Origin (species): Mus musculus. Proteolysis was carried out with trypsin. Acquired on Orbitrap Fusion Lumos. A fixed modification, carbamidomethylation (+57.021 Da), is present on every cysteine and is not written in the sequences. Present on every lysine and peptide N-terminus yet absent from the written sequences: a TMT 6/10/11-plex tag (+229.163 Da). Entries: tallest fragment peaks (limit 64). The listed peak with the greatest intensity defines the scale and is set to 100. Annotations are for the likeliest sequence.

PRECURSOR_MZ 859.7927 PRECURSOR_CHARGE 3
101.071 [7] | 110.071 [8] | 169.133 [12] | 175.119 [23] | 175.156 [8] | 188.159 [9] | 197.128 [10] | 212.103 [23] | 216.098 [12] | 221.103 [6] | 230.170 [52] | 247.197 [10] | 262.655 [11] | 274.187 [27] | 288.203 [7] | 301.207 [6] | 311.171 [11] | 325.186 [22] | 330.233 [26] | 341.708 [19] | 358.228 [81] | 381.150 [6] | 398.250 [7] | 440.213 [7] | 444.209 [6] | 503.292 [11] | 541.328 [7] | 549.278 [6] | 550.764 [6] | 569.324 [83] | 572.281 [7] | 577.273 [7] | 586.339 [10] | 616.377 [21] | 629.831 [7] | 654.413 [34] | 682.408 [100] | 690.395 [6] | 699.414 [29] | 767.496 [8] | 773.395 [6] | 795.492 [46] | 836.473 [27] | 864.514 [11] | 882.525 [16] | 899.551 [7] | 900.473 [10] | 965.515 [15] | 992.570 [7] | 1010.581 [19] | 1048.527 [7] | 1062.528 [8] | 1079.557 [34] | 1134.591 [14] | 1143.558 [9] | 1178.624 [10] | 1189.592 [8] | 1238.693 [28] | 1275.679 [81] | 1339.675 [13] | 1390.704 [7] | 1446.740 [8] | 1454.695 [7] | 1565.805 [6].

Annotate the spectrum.
y1 = 175.119 | y2 = 288.203 | y4 = 503.292 | y5 = 616.377 | y7 = 900.473 | y9 = 1143.558 | y9++ = 572.281 | y11 = 1339.675 | y12 = 1454.695 | b1 = 358.228 | b3 = 569.324 | b4 = 682.408 | b5 = 795.492 | b6 = 882.525 | b7 = 1010.581 | b9 = 1238.693 | y6-CH4SO = 699.414 | y7-CH4SO = 836.473 | y8-CH4SO = 965.515 | y9-CH4SO = 1079.557 | y10-CH4SO = 1178.624 | y11-CH4SO = 1275.679 | y12-CH4SO = 1390.704 | b6-H2O = 864.514 | b7-H2O = 992.570 | a1 = 330.233 | a3 = 541.328 | a4 = 654.413 | a5 = 767.496 | PV-CO internal = 169.133 | PV internal = 197.128 | PN internal = 212.103 | SQ internal = 216.098 | PVN internal = 311.171 | PNI internal = 325.186 | NEH internal = 381.150 | PVNE internal = 440.213 | SQLD internal = 444.209 | PVNEH internal = 577.273 | immonium Q = 101.071 | immonium H = 110.071 | whole tag = 230.170

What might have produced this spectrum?
QPNIISQLDPVNEHM(+15.99)LNTIR
Confidence: very strong, 99%

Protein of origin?
ATP-dependent RNA helicase A (Dhx9, O70133), residues 1118 to 1137.

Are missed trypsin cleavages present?
No missed cleavages.

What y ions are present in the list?
y1, y2, y4, y5, y7, y9, y11 and y12.

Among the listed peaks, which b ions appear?
b1, b3, b4, b5, b6, b7 and b9.